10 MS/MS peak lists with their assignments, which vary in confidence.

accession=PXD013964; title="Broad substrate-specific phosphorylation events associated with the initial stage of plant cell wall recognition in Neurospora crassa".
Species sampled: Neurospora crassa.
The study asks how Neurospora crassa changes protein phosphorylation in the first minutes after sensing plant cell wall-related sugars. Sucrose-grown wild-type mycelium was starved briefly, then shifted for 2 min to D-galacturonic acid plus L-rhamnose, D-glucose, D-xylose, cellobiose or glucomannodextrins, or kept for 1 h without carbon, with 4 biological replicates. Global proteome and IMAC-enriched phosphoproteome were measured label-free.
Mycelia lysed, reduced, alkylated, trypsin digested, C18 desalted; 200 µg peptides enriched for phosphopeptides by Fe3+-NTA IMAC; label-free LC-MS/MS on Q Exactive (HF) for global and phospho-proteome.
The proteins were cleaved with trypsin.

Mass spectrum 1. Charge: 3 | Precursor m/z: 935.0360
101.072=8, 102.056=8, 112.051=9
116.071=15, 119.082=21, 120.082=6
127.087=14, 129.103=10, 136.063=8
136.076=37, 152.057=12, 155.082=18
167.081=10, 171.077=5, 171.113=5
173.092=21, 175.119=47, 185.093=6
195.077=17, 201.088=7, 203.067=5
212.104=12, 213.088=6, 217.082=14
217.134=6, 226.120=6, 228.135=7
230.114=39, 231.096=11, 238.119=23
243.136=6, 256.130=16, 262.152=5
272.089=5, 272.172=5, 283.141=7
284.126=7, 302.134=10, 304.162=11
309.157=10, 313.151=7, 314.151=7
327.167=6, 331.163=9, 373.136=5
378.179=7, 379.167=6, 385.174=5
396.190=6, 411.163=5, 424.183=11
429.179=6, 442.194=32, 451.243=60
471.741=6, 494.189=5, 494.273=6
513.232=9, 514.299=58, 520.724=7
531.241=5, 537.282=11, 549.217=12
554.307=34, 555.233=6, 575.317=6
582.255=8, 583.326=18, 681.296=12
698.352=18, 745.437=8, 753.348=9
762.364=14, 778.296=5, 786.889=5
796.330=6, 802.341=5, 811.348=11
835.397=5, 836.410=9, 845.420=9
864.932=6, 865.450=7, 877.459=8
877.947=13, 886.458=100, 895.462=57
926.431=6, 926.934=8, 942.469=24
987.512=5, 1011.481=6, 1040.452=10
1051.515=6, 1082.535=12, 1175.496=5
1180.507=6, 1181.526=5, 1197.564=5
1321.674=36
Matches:
  TQTEATSDSYPGTADAS[Phospho]PFDS[Phospho]PLER	confident, 99%
Elemental formula: C111H169N29O52P2
Error: -3.0 ppm
Fragment ions: 175.12 y1 | 304.16 y2 | 514.30 y4 | 681.30 y5 | 796.33 y6 | 1040.45 y8 | 520.72 y8++ | 230.11 b2 | 331.16 b3 | 531.24 b5 | 583.33 y5-H3PO4 | 698.35 y6-H3PO4 | 845.42 y7-H3PO4 | 942.47 y8-H3PO4 | 471.74 y8-H3PO4++ | 555.23 y9-H3PO4++ | 1180.51 y10-H3PO4 | 811.35 y15-H3PO4++ | 212.10 b2-H2O | 213.09 b2-NH3 | 313.15 b3-H2O | 442.19 b4-H2O | 513.23 b5-H2O | 238.12 int PGT-H2O | 256.13 int PGT | 284.13 int TEA-H2O | 302.13 int TEA | 327.17 int PGTA | 101.07 Q immonium | 102.06 E immonium | 120.08 F immonium | 136.08 Y immonium

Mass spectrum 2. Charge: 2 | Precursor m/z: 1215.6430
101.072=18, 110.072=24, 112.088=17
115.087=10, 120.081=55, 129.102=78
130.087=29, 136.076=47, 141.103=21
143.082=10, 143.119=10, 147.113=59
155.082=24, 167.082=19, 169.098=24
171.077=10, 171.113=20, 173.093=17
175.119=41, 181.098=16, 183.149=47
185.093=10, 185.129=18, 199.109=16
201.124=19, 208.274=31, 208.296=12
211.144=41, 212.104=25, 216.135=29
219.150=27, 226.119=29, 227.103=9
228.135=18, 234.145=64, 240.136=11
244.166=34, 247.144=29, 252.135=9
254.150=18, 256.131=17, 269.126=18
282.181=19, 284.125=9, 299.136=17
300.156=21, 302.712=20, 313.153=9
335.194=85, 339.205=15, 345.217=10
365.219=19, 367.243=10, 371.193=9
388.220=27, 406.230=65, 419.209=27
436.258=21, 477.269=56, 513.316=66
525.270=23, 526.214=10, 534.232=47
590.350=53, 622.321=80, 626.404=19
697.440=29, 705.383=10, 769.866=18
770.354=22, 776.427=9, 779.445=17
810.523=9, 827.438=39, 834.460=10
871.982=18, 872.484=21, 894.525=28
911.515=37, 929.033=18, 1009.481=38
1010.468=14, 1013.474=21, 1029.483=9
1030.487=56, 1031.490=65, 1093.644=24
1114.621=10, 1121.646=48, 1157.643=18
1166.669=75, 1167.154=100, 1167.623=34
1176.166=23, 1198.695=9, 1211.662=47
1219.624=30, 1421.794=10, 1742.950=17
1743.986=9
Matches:
  FVTQS[Phospho]PLRPLPPGLAADLAATSK	fairly confident, 90%
  FVT[Phospho]QSPLRPLPPGLAADLAATSK	doubtful, 10%
Elemental formula: C107H177N28O34P
Error: -0.2 ppm
Fragment ions, assuming the first: 147.11 y1 | 234.15 y2 | 335.19 y3 | 406.23 y4 | 477.27 y5 | 590.35 y6 | 705.38 y7 | 776.43 y8 | 1114.62 y12 | 1211.66 y13 | 1421.79 y15 | 894.53 y18++ | 247.14 b2 | 1009.48 b8 | 1219.62 b10 | 129.10 y1-H2O | 130.09 y1-NH3 | 216.14 y2-H2O | 388.22 y4-H2O | 929.03 y19-H3PO4++ | 911.52 b8-H3PO4 | 1121.65 b10-H3PO4 | 1742.95 b17-H3PO4 | 871.98 b17-H3PO4++ | 219.15 a2 | 1166.67 precursor-H3PO4++ | 252.14 int PPG | 300.16 int ADL | 339.21 int PGLA | 365.22 int LPPG | 367.24 int PLR | 371.19 int LAAD | 436.26 int PPGLA | 525.27 int PGLAAD | 101.07 Q immonium | 112.09 R-NH3 immonium | 120.08 F immonium | 872.48 b17-H3PO4++ isotope

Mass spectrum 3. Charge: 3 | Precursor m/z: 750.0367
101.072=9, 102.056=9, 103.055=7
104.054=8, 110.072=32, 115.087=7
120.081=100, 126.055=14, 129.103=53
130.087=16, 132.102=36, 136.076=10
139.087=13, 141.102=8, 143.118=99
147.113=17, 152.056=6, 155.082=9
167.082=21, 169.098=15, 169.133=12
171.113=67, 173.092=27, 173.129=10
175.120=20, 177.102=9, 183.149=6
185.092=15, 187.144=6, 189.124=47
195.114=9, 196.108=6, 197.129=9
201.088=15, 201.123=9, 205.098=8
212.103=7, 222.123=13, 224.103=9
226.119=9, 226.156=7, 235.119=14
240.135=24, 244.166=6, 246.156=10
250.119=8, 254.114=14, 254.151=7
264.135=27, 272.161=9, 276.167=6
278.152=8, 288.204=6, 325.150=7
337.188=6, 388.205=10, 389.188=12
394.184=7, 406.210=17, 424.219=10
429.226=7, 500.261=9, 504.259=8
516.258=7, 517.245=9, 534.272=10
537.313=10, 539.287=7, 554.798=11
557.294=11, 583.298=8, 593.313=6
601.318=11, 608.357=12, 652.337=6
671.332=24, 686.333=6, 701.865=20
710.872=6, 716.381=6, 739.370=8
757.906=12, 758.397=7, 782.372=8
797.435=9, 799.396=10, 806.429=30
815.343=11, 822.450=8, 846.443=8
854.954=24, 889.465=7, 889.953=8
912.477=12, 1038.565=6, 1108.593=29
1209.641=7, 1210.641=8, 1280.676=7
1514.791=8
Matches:
  VATTS[Phospho]PPPHATPVLQHQQMK	confident, 98%
Elemental formula: C95H155N28O31PS
Error: +0.5 ppm
Fragment ions: 147.11 y1 | 278.15 y2 | 406.21 y3 | 534.27 y4 | 671.33 y5 | 799.40 y6 | 912.48 y7 | 1108.59 y9 | 554.80 y9++ | 1209.64 y10 | 1280.68 y11 | 1514.79 y13 | 757.91 y13++ | 806.43 y14++ | 854.95 y15++ | 171.11 b2 | 272.16 b3 | 129.10 y1-H2O | 130.09 y1-NH3 | 388.21 y3-H2O | 389.19 y3-NH3 | 516.26 y4-H2O | 517.25 y4-NH3 | 782.37 y6-NH3 | 846.44 y15-NH3++ | 889.47 y16-H3PO4++ | 254.15 b3-H2O | 539.29 b6-H3PO4 | 143.12 a2 | 244.17 a3 | 394.18 int QHQ | 429.23 int PPPH | 500.26 int PPPHA | 504.26 int PPHAT | 101.07 Q immonium | 104.05 M immonium | 110.07 H immonium | 1210.64 y10 isotope

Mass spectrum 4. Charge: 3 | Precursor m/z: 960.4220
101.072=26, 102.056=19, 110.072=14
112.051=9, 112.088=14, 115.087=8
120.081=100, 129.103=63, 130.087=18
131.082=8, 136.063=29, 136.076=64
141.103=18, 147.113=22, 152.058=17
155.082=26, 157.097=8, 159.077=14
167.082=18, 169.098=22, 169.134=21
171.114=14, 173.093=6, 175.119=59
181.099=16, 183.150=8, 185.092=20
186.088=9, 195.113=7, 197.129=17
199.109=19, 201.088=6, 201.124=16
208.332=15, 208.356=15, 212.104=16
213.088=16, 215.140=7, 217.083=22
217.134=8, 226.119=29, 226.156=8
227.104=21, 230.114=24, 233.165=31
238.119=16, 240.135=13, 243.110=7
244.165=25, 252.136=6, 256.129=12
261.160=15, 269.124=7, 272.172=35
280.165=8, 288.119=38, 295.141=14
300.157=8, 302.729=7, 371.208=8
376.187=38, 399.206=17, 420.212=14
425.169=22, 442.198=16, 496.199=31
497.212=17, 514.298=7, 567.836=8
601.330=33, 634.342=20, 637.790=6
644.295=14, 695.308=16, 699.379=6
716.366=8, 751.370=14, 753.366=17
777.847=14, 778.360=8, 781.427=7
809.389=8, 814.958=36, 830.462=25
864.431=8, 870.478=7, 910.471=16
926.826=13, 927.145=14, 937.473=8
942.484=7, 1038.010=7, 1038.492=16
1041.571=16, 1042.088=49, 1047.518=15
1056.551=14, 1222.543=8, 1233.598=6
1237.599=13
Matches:
  RTQTEATSDS[Phospho]YPGTADASPFDSPLER	doubtful, 20%
  RTQT[Phospho]EATSDSYPGTADASPFDSPLER	doubtful, 15%
  RTQTEATS[Phospho]DSYPGTADASPFDSPLER	doubtful, 15%
  RTQTEAT[Phospho]SDSYPGTADASPFDSPLER	doubtful, 15%
Fragment ions, assuming the first: 175.12 y1 | 514.30 y4 | 601.33 y5 | 716.37 y6 | 1047.52 y9 | 1233.60 y11 | 942.48 y8-H2O | 644.30 y12-NH3++ | 1222.54 b11-H3PO4 | 101.07 Q immonium | 102.06 E immonium | 112.09 R-NH3 immonium | 120.08 F immonium | 136.08 Y immonium

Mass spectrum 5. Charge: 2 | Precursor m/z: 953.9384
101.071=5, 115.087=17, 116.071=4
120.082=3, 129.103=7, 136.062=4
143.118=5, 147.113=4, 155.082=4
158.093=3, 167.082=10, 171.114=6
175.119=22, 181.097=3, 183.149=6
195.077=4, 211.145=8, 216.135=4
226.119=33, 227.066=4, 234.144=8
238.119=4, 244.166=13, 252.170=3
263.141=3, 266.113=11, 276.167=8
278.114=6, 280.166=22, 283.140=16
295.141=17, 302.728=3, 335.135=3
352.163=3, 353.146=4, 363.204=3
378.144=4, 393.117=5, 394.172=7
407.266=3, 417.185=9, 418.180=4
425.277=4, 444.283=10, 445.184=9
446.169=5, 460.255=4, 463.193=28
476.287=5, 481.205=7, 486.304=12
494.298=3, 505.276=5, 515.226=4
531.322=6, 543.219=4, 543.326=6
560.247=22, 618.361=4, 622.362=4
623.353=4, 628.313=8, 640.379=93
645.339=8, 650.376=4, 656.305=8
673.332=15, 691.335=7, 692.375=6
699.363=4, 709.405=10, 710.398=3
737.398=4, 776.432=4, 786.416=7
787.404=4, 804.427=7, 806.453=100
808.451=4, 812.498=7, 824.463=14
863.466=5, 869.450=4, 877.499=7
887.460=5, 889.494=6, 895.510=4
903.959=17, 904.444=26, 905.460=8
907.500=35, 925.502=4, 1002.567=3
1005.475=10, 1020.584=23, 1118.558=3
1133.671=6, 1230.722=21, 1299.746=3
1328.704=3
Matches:
  EGPQS[Phospho]PLLTPS[Phospho]PGPLTR	confident, 98%
Elemental formula: C77H129N21O31P2
Error: -0.8 ppm
Fragment ions: 175.12 y1 | 276.17 y2 | 486.30 y4 | 543.33 y5 | 640.38 y6 | 1005.48 y9 | 1118.56 y10 | 1328.70 y12 | 158.09 y1-NH3 | 622.36 y6-H2O | 623.35 y6-NH3 | 709.41 y7-H3PO4 | 806.45 y8-H3PO4 | 907.50 y9-H3PO4 | 1020.58 y10-H3PO4 | 1133.67 y11-H3PO4 | 1230.72 y12-H3PO4 | 699.36 y13-H3PO4++ | 266.11 b3-H2O | 394.17 b4-H2O | 481.21 b5-H3PO4 | 691.34 b7-H3PO4 | 804.43 b8-H3PO4 | 155.08 int GP | 183.15 int PL-CO | 211.15 int PL | 226.12 int PQ | 283.14 int GPQ | 378.14 int S[Phospho]PL | 393.12 int PQS[Phospho] | 425.28 int PLLT | 101.07 Q immonium

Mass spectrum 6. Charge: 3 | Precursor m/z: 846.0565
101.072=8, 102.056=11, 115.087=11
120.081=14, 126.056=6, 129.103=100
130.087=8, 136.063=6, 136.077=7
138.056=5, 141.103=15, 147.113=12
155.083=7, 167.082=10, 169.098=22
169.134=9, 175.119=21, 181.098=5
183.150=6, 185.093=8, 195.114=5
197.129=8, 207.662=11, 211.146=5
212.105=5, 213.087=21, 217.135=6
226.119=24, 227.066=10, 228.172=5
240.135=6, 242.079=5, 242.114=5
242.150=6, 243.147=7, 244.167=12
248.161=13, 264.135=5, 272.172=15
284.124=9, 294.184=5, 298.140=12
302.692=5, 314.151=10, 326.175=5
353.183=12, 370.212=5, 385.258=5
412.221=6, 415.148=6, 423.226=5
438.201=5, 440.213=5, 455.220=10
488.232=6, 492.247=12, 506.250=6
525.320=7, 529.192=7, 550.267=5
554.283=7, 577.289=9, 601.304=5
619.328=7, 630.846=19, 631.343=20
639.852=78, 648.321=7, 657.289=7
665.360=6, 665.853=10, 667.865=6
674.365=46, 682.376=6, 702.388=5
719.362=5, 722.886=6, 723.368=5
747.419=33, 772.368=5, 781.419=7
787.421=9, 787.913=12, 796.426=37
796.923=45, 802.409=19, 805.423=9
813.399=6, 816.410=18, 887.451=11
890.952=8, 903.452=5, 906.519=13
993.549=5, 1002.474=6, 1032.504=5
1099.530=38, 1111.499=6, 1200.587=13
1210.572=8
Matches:
  S[Phospho]DTENKPVEEVKPDAPAAAEETK isolated at M+1	fairly confident, 90%
Elemental formula: C103H168N27O45P
Fragment ions: 147.11 y1 | 248.16 y2 | 506.25 y4 | 577.29 y5 | 648.32 y6 | 719.36 y7 | 816.41 y8 | 887.45 y9 | 1002.47 y10 | 1099.53 y11 | 550.27 y11++ | 890.95 y17++ | 129.10 y1-H2O | 130.09 y1-NH3 | 488.23 y4-H2O | 415.15 b4-H3PO4 | 529.19 b5-H3PO4 | 657.29 b6-H3PO4 | 1111.50 b10-H3PO4 | 1210.57 b11-H3PO4 | 102.06 E immonium

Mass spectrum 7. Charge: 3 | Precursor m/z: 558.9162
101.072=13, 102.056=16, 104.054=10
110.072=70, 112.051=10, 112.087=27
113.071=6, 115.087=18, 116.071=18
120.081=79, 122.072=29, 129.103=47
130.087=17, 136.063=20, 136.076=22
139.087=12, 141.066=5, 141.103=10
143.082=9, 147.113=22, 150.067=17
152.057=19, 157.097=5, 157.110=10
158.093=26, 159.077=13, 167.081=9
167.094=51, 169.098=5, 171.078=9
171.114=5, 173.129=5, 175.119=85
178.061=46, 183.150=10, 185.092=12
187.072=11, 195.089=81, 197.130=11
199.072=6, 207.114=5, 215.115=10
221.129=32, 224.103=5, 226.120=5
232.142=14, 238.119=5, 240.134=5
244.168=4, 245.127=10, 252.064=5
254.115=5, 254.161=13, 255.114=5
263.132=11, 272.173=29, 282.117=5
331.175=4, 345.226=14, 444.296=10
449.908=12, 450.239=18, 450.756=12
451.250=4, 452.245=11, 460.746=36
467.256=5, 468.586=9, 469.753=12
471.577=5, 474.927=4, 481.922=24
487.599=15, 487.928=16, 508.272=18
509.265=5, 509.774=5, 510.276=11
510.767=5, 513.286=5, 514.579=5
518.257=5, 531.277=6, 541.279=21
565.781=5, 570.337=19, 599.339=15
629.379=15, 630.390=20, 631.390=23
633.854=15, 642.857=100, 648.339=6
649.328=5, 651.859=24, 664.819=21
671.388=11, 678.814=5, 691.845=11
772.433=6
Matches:
  GHSSRLS[Phospho]TTGS[Phospho]VLGR	tentative, 55%
  GHSS[Phospho]RLSTTGS[Phospho]VLGR	doubtful, 15%
  GHSSRLST[Phospho]TGS[Phospho]VLGR	doubtful, 10%
  GHSSRLS[Phospho]TT[Phospho]GSVLGR	doubtful, 5%
Fragment ions, assuming the first: 175.12 y1 | 232.14 y2 | 345.23 y3 | 444.30 y4 | 195.09 b2 | 263.13 b5++ | 157.11 y1-H2O | 158.09 y1-NH3 | 215.12 y2-NH3 | 570.34 y6-H3PO4 | 671.39 y7-H3PO4 | 772.43 y8-H3PO4 | 691.85 y13-H3PO4++ | 167.09 a2 | 331.18 int SSR | 110.07 H immonium | 112.09 R-NH3 immonium

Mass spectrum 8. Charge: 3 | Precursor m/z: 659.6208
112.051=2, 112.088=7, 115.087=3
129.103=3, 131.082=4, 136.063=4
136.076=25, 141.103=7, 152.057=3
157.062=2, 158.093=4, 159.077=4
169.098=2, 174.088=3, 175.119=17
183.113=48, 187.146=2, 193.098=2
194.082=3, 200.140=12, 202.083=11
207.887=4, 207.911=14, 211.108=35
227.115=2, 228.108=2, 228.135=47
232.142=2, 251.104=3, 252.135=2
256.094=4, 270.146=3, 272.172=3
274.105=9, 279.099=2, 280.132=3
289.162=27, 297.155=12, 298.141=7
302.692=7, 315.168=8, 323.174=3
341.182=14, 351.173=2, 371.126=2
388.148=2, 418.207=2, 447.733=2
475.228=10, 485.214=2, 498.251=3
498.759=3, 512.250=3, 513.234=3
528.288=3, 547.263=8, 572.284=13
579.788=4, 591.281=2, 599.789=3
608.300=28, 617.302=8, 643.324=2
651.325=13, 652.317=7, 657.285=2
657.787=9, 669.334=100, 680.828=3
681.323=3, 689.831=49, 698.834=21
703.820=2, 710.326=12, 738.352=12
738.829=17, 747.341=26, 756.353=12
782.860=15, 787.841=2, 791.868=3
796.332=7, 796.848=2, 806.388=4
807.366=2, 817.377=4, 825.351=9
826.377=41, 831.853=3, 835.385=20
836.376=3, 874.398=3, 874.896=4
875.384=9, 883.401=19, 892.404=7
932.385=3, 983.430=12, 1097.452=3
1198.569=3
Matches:
  LNSADYGYTRS[Phospho]PPGEGGR	fairly confident, 95%
Elemental formula: C80H122N25O32P
Error: -1.0 ppm
Fragment ions: 175.12 y1 | 232.14 y2 | 289.16 y3 | 418.21 y4 | 475.23 y5 | 572.28 y6 | 669.33 y7 | 657.29 y12++ | 738.83 y13++ | 796.33 y14++ | 831.85 y15++ | 932.39 y17++ | 228.14 b2 | 315.17 b3 | 158.09 y1-NH3 | 651.33 y7-H2O | 652.32 y7-NH3 | 738.35 y8-H3PO4 | 447.73 y9-H3PO4++ | 498.25 y10-H3PO4++ | 579.79 y11-H3PO4++ | 608.30 y12-H3PO4++ | 689.83 y13-H3PO4++ | 747.34 y14-H3PO4++ | 782.86 y15-H3PO4++ | 826.38 y16-H3PO4++ | 883.40 y17-H3PO4++ | 211.11 b2-NH3 | 297.16 b3-H2O | 298.14 b3-NH3 | 200.14 a2 | 131.08 int SA-CO | 159.08 int SA | 174.09 int NS-CO | 202.08 int NS | 251.10 int DY-CO | 252.14 int PPG | 256.09 int SAD-H2O | 274.11 int SAD | 279.10 int DY | 388.15 int NSAD | 112.09 R-NH3 immonium | 136.08 Y immonium

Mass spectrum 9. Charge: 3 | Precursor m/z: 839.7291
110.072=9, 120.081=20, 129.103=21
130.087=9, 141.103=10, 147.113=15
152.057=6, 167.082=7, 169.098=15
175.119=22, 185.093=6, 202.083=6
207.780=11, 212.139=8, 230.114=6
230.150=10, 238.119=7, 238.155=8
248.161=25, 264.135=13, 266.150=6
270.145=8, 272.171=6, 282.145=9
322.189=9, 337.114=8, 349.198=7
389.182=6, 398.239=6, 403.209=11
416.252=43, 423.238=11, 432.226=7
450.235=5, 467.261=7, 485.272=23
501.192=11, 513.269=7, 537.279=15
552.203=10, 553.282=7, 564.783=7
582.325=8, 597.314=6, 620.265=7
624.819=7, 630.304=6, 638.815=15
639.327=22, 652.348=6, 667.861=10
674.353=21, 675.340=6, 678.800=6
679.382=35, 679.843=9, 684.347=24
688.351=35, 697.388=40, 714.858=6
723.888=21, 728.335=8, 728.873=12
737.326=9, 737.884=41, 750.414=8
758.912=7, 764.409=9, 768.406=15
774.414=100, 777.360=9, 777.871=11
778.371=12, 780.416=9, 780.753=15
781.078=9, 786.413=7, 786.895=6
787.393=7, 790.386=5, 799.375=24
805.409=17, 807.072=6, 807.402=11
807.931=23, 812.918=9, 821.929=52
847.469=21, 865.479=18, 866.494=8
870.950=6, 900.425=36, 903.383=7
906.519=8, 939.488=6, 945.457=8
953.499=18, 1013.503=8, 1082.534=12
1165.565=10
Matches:
  AGSRERPS[Phospho]PPAGMVVPAPPS[Phospho]PATK	tentative, 45%
  AGS[Phospho]RERPSPPAGMVVPAPPS[Phospho]PATK	tentative, 40%
Fragment ions, assuming the first: 147.11 y1 | 248.16 y2 | 416.25 y4 | 777.36 y7 | 389.18 y7++ | 945.46 y9 | 129.10 y1-H2O | 130.09 y1-NH3 | 230.15 y2-H2O | 398.24 y4-H2O | 485.27 y5-H3PO4 | 582.33 y6-H3PO4 | 679.38 y7-H3PO4 | 750.41 y8-H3PO4 | 847.47 y9-H3PO4 | 790.39 y16-NH3++ | 639.33 b6-H2O | 903.38 b8-H2O | 638.82 b13-H3PO4++ | 678.80 b13-H2O++ | 688.35 b14-H3PO4++ | 728.34 b14-H2O++ | 737.88 b15-H3PO4++ | 777.87 b15-H2O++ | 786.41 b16-H3PO4++ | 821.93 b17-H3PO4++ | 807.07 precursor-H3PO4+++ | 266.15 int PPA | 270.15 int PAT | 553.28 int PPAGMV | 778.37 b15-H2O++ isotope | 807.40 precursor-H3PO4+++ isotope

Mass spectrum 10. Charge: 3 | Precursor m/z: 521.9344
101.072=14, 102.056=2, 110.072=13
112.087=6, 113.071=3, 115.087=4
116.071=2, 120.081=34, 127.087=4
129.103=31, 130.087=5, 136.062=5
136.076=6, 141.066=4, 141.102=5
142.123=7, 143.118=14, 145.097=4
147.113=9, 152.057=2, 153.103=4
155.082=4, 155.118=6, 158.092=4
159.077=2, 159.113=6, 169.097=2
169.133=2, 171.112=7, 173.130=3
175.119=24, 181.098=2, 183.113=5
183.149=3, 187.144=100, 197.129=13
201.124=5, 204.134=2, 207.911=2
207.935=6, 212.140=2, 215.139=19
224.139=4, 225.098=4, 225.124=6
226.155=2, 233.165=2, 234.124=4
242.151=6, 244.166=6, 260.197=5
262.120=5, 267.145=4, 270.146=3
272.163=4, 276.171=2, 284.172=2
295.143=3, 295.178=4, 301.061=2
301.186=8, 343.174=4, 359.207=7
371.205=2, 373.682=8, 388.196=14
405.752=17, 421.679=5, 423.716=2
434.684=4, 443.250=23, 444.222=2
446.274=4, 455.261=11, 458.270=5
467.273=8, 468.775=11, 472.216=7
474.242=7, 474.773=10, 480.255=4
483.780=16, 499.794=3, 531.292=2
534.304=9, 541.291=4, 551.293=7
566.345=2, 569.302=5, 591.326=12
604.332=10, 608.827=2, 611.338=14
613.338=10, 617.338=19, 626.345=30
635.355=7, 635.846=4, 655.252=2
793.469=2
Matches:
  TIGLDSS[Phospho]PVRVPSR	leaning, 70%
  TIGLDS[Phospho]SPVRVPSR	doubtful, 25%
Fragment ions, assuming the first: 175.12 y1 | 359.21 y3 | 458.27 y4 | 405.75 y7++ | 215.14 b2 | 272.16 b3 | 158.09 y1-NH3 | 793.47 y7-NH3 | 483.78 y9-H3PO4++ | 541.29 y10-H3PO4++ | 626.35 y12-H3PO4++ | 197.13 b2-H2O | 569.30 b6-H2O | 187.14 a2 | 244.17 a3 | 112.09 R-NH3 immonium